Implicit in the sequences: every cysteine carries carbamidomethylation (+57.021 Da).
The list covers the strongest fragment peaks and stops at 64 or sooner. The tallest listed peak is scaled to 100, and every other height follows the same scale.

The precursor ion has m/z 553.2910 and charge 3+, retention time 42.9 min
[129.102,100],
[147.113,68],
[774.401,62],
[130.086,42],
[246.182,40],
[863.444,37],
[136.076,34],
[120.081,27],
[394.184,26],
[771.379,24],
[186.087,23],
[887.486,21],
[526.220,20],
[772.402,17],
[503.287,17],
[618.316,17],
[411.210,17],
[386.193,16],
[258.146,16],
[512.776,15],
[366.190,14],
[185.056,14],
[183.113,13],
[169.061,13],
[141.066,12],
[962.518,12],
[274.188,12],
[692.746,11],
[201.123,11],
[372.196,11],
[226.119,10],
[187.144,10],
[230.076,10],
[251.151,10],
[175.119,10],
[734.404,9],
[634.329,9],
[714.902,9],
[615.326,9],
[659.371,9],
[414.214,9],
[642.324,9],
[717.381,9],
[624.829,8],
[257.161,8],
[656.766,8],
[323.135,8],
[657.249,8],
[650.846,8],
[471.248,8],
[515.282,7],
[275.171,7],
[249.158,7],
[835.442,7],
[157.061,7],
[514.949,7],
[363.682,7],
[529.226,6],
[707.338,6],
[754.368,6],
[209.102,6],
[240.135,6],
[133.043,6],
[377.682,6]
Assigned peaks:
147.113	y1
246.182	y2
503.287	y5
618.316	y6
717.381	y7
774.401	y8
887.486	y9
512.776	y10++
650.846	y12++
714.902	y13++
772.402	y14++
230.076	b2
634.329	b5
771.379	b6
386.193	b6++
471.248	b8++
642.324	b12++
129.102	y1-H2O
130.086	y1-NH3
377.682	b6-NH3++
251.151	internal IH
414.214	internal YIH
136.076	immonium Y
Rank 1: NN(deam)KYIHIGVDGAEVK (confidence 75%); or N(deam)NKYIHIGVDGAEVK (confidence 25%)
Source protein: Complement C3 (LOC127354389, A0A8C4HN87)
Position in protein: 450-464
Precursor neutral mass: 1656.851 Da

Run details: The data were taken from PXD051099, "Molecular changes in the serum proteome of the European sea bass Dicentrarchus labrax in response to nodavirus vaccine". The biological material was derived from Dicentrarchus labrax. Conditions of this sample: material: blood serum. The protease used was trypsin. The mass spectrometer was Orbitrap Exploris 480.